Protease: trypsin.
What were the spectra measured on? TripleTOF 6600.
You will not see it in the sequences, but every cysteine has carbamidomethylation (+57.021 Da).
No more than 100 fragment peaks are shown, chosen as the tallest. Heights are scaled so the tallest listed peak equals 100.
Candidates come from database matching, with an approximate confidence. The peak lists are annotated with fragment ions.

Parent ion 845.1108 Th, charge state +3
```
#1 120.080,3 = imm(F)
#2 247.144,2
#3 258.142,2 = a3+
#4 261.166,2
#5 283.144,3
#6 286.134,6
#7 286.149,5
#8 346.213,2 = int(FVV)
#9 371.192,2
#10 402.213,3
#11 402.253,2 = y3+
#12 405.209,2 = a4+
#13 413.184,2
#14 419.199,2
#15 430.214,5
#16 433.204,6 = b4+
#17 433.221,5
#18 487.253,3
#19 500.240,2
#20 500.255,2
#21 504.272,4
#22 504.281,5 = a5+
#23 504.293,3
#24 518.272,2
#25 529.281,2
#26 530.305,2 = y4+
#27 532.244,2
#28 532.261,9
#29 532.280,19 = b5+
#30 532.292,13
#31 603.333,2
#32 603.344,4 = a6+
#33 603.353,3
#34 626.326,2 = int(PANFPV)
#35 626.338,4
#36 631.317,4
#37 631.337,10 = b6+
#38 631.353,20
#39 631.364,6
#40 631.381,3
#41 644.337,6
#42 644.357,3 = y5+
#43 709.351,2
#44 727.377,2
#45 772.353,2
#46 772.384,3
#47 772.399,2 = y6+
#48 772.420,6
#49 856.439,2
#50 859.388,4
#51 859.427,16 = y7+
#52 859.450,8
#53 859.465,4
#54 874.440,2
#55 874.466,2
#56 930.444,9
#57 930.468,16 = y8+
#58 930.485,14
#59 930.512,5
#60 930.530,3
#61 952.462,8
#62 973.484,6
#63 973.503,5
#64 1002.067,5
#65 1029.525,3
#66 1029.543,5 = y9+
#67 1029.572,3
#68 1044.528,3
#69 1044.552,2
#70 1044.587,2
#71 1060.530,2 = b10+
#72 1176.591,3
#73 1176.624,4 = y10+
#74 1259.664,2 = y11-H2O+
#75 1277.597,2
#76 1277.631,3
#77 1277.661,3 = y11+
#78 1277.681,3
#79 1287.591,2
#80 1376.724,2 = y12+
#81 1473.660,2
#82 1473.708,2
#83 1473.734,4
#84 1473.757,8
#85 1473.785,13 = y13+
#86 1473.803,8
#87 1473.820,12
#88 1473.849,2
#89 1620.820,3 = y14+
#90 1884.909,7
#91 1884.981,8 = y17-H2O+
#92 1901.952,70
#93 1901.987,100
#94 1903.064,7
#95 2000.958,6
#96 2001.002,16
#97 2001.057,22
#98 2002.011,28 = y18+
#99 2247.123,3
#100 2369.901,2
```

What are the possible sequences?
GDIFVVPANFPVTFVASQNQNLR
Match confidence: almost certain

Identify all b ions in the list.
b4, b5, b6 and b10.

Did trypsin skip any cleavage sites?
The peptide contains none.

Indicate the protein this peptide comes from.
Vicilin C72 (P09801), residues 496 to 518; number of other genes with the same peptide: 4.

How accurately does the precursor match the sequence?
That is an error of -0.8 ppm, since the calculated m/z is 845.1114.